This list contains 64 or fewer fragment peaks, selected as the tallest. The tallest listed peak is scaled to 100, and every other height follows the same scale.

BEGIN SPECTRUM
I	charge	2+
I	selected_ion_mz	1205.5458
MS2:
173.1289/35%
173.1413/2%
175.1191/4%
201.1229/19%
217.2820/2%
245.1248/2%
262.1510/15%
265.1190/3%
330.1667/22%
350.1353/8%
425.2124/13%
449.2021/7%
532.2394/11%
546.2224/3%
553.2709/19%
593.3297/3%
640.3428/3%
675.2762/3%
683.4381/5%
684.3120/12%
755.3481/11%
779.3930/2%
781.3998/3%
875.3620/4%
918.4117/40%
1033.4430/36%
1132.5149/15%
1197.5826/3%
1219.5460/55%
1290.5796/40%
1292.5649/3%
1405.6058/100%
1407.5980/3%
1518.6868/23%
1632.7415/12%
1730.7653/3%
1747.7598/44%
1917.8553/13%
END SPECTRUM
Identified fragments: {"175.1191": "y1+ +R", "262.1510": "y2+ +S", "425.2124": "y3+ +Y", "553.2709": "y4+ +Q", "684.3120": "y5+ +M", "755.3481": "y6+ +A", "918.4117": "y7+ +Y", "1033.4430": "y8+ +D", "1132.5149": "y9+ +V", "1219.5460": "y10+ +S", "1290.5796": "y11+ +A", "1405.6058": "y12+ +D", "1518.6868": "y13+ +I", "1632.7415": "y14+ +N", "1747.7598": "y15+ +D", "1917.8553": "y17+ +GL", "201.1229": "b2+ +SI", "330.1667": "b3+ +E", "245.1248": "y2-NH3+", "532.2394": "b5-H2O+", "173.1289": "a2+", "350.1353": "int. EYG", "449.2021": "int. YGLD"}
Match: SIEYGLDNIDASVDYAMQYSR
Confidence: 99%
Modifications: none; Calculated mass: 2409.0795 Da; Precursor mass error: -1.0 ppm; Matched intensity: 92%; Backbone bonds with an ion: 18 of 20; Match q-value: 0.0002; Protein: 1,4-dihydroxy-6-naphtoate synthase (mqnD, A0A060HRK6); Stretches of unproven order: S1-I2, G5-L6

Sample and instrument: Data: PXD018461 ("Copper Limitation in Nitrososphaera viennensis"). Sample species: Nitrososphaera viennensis EN76. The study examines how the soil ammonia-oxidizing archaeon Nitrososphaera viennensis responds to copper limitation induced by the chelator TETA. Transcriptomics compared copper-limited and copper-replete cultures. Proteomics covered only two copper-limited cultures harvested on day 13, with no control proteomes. Experimental condition: strain: EN76; material: cells; treatment: copper limitation (TETA chelator); time: 13 days; extract: TRIzol protein extract. Enzyme: trypsin. The instrument in this experiment was Q Exactive Plus. Charge deconvolution was applied to those fragments whose charge was readable.